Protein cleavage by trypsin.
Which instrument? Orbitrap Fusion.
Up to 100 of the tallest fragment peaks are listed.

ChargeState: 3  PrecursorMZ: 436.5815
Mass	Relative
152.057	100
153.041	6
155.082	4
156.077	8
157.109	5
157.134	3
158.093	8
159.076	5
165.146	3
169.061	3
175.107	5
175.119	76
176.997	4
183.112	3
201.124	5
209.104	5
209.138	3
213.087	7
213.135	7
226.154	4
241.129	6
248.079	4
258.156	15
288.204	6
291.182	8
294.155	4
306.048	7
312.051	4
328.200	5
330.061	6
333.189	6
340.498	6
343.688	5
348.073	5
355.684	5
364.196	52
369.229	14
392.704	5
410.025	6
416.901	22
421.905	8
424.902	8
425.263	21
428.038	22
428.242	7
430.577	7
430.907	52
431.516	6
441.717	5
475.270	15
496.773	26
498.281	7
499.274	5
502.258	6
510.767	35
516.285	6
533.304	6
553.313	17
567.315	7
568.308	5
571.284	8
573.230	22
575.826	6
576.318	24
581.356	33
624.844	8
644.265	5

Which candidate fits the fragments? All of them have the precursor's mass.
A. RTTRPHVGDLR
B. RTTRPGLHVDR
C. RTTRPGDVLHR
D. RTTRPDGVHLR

D, RTTRPDGVHLR.

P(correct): 0.99
Interpreted peaks: 157.109 [y1-H2O]; 158.093 [y1-NH3]; 175.119 [y1]; 213.087 [internal PD]; 213.135 [y3++]; 241.129 [b2-NH3]; 258.156 [b2]; 288.204 [y2]; 291.182 [y5++]; 294.155 [internal GVH]; 355.684 [b6-NH3++]; 364.196 [b6++]; 392.704 [b7++]; 425.263 [y3]; 430.577 [precursor-H2O+++]; 430.907 [precursor-NH3+++]; 475.270 [y8++]; 498.281 [b4-NH3]; 502.258 [b9-NH3++]; 510.767 [b9++]; 567.315 [b10++]; 576.318 [y10++]; 581.356 [y5]